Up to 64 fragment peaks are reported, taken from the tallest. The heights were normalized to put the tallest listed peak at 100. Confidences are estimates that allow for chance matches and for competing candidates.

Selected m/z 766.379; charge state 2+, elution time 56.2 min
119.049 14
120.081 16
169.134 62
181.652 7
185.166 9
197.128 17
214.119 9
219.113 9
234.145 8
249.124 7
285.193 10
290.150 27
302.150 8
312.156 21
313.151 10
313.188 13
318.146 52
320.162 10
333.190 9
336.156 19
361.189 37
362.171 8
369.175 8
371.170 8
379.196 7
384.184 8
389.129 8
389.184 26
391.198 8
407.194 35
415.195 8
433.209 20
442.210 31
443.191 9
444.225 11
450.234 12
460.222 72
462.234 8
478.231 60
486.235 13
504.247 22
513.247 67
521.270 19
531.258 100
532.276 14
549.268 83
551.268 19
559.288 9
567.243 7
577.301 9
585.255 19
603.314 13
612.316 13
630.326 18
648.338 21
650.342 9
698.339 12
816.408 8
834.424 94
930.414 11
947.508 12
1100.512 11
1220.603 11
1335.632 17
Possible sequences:
  PVDGSEIPSVSTESK [0.99]
Elemental formula: C64H106N16O27; Monoisotopic mass: 1530.7413 Da; Intensity explained: 25%; Cleavages seen: 8 of 14; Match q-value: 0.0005; Neutral mass: 1530.743 Da
Peak assignments: y2 +SK = 234.145, y5 +STE = 551.268, y6 +V = 650.342, y8 +PS = 834.424, y9 +I = 947.508, y12 +GSE = 1220.603, y13 +D = 1335.632, b2 +PV = 197.128, b3 +D = 312.156, b4 +G = 369.175, b6 +SE = 585.255, b7 +I = 698.339, y8-H2O = 816.408, b6-H2O = 567.243, a2 = 169.134, int DGSE = 389.129

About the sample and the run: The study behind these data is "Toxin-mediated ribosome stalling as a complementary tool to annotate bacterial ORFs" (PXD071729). The specimen is from Mycobacterium tuberculosis H37Rv. Proteins were digested with trypsin. Data were collected on Orbitrap Eclipse.